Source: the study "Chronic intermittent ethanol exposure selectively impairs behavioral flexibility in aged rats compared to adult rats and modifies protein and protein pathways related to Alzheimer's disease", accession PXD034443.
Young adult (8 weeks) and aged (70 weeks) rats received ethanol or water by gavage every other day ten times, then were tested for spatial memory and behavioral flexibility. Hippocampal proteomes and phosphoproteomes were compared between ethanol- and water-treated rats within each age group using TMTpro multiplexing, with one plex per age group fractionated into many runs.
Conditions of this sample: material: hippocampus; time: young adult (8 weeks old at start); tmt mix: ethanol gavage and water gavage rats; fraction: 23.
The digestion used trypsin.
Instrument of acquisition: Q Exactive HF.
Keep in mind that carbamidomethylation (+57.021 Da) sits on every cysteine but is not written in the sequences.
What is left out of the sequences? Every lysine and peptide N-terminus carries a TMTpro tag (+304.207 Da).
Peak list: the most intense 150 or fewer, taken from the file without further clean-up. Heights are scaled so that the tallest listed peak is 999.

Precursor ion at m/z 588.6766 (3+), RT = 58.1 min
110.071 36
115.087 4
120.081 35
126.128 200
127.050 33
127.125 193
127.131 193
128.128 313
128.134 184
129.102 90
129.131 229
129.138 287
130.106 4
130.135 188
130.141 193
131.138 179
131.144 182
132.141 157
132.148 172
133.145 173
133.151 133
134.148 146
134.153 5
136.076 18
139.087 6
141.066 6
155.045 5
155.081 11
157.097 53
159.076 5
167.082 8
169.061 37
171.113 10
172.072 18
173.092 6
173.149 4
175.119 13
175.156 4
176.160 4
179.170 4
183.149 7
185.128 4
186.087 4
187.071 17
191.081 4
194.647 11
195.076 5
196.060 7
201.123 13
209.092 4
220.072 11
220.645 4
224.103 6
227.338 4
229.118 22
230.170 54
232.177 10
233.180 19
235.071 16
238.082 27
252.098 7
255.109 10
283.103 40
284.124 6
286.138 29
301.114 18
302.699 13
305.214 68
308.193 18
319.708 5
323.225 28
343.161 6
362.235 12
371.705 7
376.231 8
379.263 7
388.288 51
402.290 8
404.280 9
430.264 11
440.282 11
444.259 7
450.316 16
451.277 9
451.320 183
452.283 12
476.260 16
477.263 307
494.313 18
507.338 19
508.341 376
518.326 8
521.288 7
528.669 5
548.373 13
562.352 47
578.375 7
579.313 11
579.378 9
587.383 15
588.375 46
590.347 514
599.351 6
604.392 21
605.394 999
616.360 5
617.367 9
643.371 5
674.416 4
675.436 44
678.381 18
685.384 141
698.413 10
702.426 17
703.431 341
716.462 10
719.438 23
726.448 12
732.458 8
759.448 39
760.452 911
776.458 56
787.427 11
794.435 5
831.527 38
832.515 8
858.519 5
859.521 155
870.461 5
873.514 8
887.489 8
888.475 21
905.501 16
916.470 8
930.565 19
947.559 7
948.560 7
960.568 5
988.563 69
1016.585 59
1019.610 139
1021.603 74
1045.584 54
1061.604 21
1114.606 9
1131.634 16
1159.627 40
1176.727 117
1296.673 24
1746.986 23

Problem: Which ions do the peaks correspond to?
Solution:
451.320  y1
508.341  y2
605.394  y3
719.438  y4
776.458  y5
905.501  y6
362.235  b1
477.263  b2
590.347  b3
703.431  b4
760.452  b5
859.521  b6
988.563  b7
1045.584  b8
1159.627  b9
587.383  y3-H2O
887.489  y6-H2O
888.475  y6-NH3
1296.673  b11-NH3
562.352  a3
675.436  a4
732.458  a5
831.527  a6
960.568  a7
1131.634  a9
129.102  int(GV-CO)
155.081  int(PG)
157.097  int(GV)
159.076  int(EG-CO)
169.061  int(EG-H2O)
171.113  int(IG)
172.072  int(GN)
187.071  int(EG)
201.123  int(DI-CO)
229.118  int(DI)
283.103  int(EGN-H2O)
286.138  int(GVE)
301.114  int(EGN)
343.161  int(GVEG)
305.214  cleaved tag
126.128  tag reporter
127.125  tag reporter
127.131  tag reporter
128.128  tag reporter
128.134  tag reporter
129.131  tag reporter
129.138  tag reporter
130.135  tag reporter
130.141  tag reporter
131.138  tag reporter
131.144  tag reporter
132.141  tag reporter
132.148  tag reporter
133.145  tag reporter
133.151  tag reporter
134.148  tag reporter
134.153  tag reporter
130.106  int(GV-CO) 13C

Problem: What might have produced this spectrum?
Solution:
1) GDIIGVEGNPGK, almost certain